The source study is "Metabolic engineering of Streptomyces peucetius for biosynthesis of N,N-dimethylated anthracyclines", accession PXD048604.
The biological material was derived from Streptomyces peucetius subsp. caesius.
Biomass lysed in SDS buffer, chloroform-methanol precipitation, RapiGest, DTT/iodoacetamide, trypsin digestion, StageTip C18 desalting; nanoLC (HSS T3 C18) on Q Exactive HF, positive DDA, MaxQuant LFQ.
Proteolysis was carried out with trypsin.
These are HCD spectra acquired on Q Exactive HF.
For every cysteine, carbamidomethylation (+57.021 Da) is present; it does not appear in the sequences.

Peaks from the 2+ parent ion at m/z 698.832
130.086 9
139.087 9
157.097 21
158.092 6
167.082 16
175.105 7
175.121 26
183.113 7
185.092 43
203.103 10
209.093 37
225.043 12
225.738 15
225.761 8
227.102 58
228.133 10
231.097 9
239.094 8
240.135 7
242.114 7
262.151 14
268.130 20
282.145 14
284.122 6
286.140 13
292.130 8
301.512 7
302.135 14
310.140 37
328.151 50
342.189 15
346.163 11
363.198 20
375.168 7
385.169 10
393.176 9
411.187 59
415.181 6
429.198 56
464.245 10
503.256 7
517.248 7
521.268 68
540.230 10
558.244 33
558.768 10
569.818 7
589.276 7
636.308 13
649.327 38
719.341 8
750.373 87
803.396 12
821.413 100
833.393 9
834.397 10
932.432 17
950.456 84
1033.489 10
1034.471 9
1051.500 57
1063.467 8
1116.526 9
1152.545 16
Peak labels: 821.413 (y8), 750.373 (y7), 950.456 (y9), 521.268 (y5), 227.102 (b2-H2O), 1051.500 (y10), 429.198 (b4-H2O), 328.151 (b3-H2O), 185.092 (int TT-H2O), 649.327 (y6), 558.244 (b5-H2O), 175.121 (y1), 363.198 (y3), 932.432 (y9-H2O), 1152.545 (y11), 302.135 (int TEA), 262.151 (y2), 803.396 (y8-H2O), 346.163 (b3), 464.245 (y4), 1033.489 (y10-H2O), 203.103 (int TT), 231.097 (int TE), 1034.471 (b10), 517.248 (y10-H2O 2+), 503.256 (y5-H2O), 284.122 (int TEA-H2O), 158.092 (y1-NH3)
First choice: [Acetyl]-TTTTEATQGTTSR
Est. probability: 99%
PTMs: acetylation on the N-terminus
Elemental formula: C54H93N17O26
Bond coverage: 11 of 12
Measured neutral mass: 1395.649 Da
Order not shown by the fragments: T1-T2